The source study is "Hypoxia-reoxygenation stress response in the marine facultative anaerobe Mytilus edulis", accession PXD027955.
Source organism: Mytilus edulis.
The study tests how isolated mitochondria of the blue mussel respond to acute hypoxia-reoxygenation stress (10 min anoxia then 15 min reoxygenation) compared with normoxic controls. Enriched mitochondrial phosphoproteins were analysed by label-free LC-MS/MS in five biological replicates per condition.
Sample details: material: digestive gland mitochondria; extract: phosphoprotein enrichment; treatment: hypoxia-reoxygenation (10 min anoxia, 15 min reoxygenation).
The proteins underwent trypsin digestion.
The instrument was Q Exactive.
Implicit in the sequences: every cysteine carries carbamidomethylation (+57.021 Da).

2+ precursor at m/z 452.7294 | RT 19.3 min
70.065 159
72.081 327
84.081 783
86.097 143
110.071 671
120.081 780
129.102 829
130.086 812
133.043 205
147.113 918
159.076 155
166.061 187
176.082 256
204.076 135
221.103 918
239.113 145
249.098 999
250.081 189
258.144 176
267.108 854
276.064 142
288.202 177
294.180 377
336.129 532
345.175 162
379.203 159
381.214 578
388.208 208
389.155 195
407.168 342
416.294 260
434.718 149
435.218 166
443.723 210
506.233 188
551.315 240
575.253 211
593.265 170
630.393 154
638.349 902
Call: EHSAVSFK - 99%
Mods: none
Calculated monoisotopic mass: 903.4450 Da
Error: -0.9 ppm
Share of listed intensity explained: 76%
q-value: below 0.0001
Protein match: Protein disulfide-isomerase (MEDL_18638, A0A8S3RB33)
Species: Mytilus edulis
Precursor neutral mass: 903.444 Da
Residues the ladder does not order: A4-V5
Identified fragments: immonium V at 72.081; immonium K-NH3 at 84.081; immonium H at 110.071; immonium F at 120.081; y1-H2O+ at 129.102; y1-NH3+ at 130.086; y1+ at 147.113; internal-SA at 159.076; a2+ at 239.113; b2-H2O+ at 249.098; internal-SAV at 258.144; b2+ at 267.108; y2+ at 294.180; b3-H2O+ at 336.129; internal-SAVS at 345.175; y7-H2O++ at 379.203; y3+ at 381.214; y7++ at 388.208; b4-H2O+ at 407.168; precursor-H2O++ at 443.723; b5-H2O+ at 506.233; y5+ at 551.315; b6-H2O+ at 593.265; y6+ at 638.349